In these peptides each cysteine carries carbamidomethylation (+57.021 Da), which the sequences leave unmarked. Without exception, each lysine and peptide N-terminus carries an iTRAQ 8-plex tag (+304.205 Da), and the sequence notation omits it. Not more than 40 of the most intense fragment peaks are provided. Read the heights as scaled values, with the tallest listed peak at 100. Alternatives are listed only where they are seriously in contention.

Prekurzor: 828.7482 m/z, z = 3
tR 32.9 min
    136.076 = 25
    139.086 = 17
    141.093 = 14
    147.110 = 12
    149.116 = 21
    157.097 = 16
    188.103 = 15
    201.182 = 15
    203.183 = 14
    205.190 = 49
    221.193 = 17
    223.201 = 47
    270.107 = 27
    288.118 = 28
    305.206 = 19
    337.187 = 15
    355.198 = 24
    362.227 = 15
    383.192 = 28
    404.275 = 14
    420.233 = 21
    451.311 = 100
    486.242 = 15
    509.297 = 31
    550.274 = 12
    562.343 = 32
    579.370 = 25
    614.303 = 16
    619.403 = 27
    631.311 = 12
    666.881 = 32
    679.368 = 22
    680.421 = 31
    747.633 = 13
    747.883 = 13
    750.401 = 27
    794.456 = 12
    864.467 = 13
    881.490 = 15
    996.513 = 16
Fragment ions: y1 (451.31); y3 (619.40); b1 (420.23); b5²⁺ (486.24); b6²⁺ (550.27); b7²⁺ (614.30); int. GDP (270.11); imm. Y (136.08)
Best hit: DIHWDQQYSESGDPAK (low)

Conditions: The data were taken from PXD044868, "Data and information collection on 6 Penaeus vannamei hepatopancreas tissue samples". Organism of origin: Penaeus vannamei. Experimental condition: material: hepatopancreas; treatment: white spot syndrome virus infection; time: 12 h post infection. The proteins were cleaved with trypsin. Recorded on Q Exactive HF.